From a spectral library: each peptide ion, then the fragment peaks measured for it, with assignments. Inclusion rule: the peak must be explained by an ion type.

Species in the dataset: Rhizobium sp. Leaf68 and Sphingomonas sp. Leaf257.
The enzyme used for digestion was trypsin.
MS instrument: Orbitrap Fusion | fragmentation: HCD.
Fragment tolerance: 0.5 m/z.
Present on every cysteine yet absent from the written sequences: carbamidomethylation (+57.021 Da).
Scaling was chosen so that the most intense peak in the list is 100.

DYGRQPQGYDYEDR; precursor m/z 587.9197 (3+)
• m/z: 136.1 relInt: 24 ion: Y immonium
• m/z: 175.1 relInt: 12 ion: y1
• m/z: 251.1 relInt: 70 ion: a2
• m/z: 279.1 relInt: 7 ion: b2
• m/z: 290.1 relInt: 8 ion: y2
• m/z: 359.1 relInt: 4 ion: b6²⁺
• m/z: 419.3 relInt: 5 ion: y3
• m/z: 451.7 relInt: 3 ion: b8²⁺
• m/z: 492.3 relInt: 6 ion: b4
• m/z: 571.9 relInt: 4 ion: y9²⁺
• m/z: 582.2 relInt: 22 ion: y4
• m/z: 592.3 relInt: 3 ion: a5
• m/z: 620.3 relInt: 12 ion: b5
• m/z: 697.3 relInt: 20 ion: y5
• m/z: 698.2 relInt: 4 ion: y5 M+1
• m/z: 742.4 relInt: 100 ion: y12²⁺
• m/z: 860.5 relInt: 6 ion: y6
• m/z: 902.4 relInt: 11 ion: b8
• m/z: 917.4 relInt: 18 ion: y7
• m/z: 918.4 relInt: 4 ion: y7 M+1
• m/z: 1028.4 relInt: 3 ion: y8-NH3
Posterior probability: 0.99

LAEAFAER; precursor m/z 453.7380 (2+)
• m/z: 120.1 relInt: 19 ion: F immonium
• m/z: 157.1 relInt: 85 ion: a2 or y1-H2O
• m/z: 175.2 relInt: 32 ion: y1
• m/z: 185.2 relInt: 58 ion: b2
• m/z: 261.6 relInt: 8 ion: y4²⁺
• m/z: 287.1 relInt: 7 ion: y2-NH3
• m/z: 304.2 relInt: 11 ion: y2
• m/z: 314.2 relInt: 10 ion: b3
• m/z: 358.2 relInt: 8 ion: y3-NH3
• m/z: 375.3 relInt: 31 ion: y3
• m/z: 505.2 relInt: 6 ion: y4-NH3
• m/z: 522.3 relInt: 47 ion: y4
• m/z: 523.3 relInt: 5 ion: y4 M+1
• m/z: 593.4 relInt: 69 ion: y5
• m/z: 594.3 relInt: 9 ion: y5 M+1
• m/z: 704.4 relInt: 15 ion: a7 or y6-H2O
• m/z: 722.4 relInt: 100 ion: y6
• m/z: 723.3 relInt: 14 ion: y6 M+1
• m/z: 793.4 relInt: 49 ion: y7
• m/z: 794.5 relInt: 5 ion: y7 M+1
Posterior probability: 0.99

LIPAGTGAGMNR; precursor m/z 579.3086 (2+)
• m/z: 175.1 relInt: 3 ion: y1
• m/z: 199.2 relInt: 18 ion: a2
• m/z: 373.2 relInt: 3 ion: y8-H2O²⁺
• m/z: 408.8 relInt: 3 ion: y9-H2O²⁺
• m/z: 457.3 relInt: 22 ion: y10-H2O²⁺
• m/z: 466.3 relInt: 100 ion: y10²⁺
• m/z: 477.2 relInt: 9 ion: y4
• m/z: 478.2 relInt: 2 ion: y4 M+1
• m/z: 548.3 relInt: 5 ion: y5
• m/z: 605.3 relInt: 19 ion: y6
• m/z: 606.3 relInt: 2 ion: y6 M+1
• m/z: 706.4 relInt: 5 ion: y7
• m/z: 745.4 relInt: 2 ion: y8-H2O
• m/z: 763.4 relInt: 41 ion: y8
• m/z: 764.4 relInt: 7 ion: y8 M+1
• m/z: 816.4 relInt: 3 ion: y9-H2O
• m/z: 834.4 relInt: 22 ion: y9
• m/z: 835.5 relInt: 3 ion: y9 M+1
• m/z: 931.5 relInt: 19 ion: y10
• m/z: 932.5 relInt: 5 ion: y10 M+1
Posterior probability: 0.99